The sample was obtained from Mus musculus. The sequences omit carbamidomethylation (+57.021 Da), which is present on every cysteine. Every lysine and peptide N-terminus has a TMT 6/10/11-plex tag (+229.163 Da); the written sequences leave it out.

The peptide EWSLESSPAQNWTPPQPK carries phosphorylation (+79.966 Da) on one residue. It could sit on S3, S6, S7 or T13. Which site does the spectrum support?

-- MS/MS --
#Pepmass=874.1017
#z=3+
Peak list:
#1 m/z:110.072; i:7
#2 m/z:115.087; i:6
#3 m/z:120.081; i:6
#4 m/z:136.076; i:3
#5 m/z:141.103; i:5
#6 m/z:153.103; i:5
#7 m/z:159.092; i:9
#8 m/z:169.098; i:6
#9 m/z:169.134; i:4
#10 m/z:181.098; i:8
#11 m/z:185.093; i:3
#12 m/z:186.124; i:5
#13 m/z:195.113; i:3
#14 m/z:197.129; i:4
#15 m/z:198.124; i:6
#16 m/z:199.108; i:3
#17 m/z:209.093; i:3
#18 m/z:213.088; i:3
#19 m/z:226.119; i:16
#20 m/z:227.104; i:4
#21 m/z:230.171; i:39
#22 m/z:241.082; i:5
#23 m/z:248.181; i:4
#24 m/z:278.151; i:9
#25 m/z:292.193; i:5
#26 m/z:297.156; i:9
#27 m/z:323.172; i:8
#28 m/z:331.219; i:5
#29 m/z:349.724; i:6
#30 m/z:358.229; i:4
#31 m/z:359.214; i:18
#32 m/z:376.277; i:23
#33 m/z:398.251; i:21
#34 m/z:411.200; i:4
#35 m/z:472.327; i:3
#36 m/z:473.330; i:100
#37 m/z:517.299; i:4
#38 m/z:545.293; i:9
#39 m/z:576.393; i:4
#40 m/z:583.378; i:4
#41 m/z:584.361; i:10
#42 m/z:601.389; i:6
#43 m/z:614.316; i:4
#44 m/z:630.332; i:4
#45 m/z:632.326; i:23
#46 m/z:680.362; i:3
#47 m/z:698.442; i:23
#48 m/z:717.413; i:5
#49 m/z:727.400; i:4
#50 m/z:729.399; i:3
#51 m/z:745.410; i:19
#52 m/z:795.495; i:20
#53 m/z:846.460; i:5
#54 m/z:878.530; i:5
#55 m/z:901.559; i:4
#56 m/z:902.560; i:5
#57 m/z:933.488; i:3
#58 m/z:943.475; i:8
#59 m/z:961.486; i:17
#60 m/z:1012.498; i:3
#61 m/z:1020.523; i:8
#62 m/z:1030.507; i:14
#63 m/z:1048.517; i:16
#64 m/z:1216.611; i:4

The site is T13, that is, EWSLESSPAQNWT(ph)PPQPK. ion(s): b(7) at 1048.517 and b(9) at 1216.611 | fits: T13 | does not fit: S7. Ion evidence (b(6) at 961.486, b(7) at 1048.517 and b(9) at 1216.611) fits T13, not S6. Ion(s) b(3) at 632.326, b(4) at 745.410 and b(6) at 961.486: match for T13, no match for S3.

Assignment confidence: 0.99
Fragment matches: 141.103 = internal PA-28, 159.092 = imm W, 169.098 = internal PA, 185.093 = internal SP, 195.113 = internal PP, 198.124 = internal PQ-28, 226.119 = internal PQ, 230.171 = intact tag, 297.156 = internal PAQ, 323.172 = internal PPQ, 331.219 = a(1), 349.724 = y(4)(2+), 359.214 = b(1), 376.277 = y(1), 398.251 = y(5)(2+), 411.200 = internal PAQN, 473.330 = y(2), 517.299 = a(2), 545.293 = b(2), 583.378 = y(3)-18, 584.361 = y(3)-17, 601.389 = y(3), 614.316 = b(3)-18, 632.326 = b(3), 698.442 = y(4), 717.413 = a(4), 727.400 = b(4)-18, 745.410 = b(4), 795.495 = y(5), 878.530 = y(6)-98, 933.488 = a(6), 943.475 = b(6)-18, 961.486 = b(6), 1020.523 = a(7), 1030.507 = b(7)-18, 1048.517 = b(7), 1216.611 = b(9)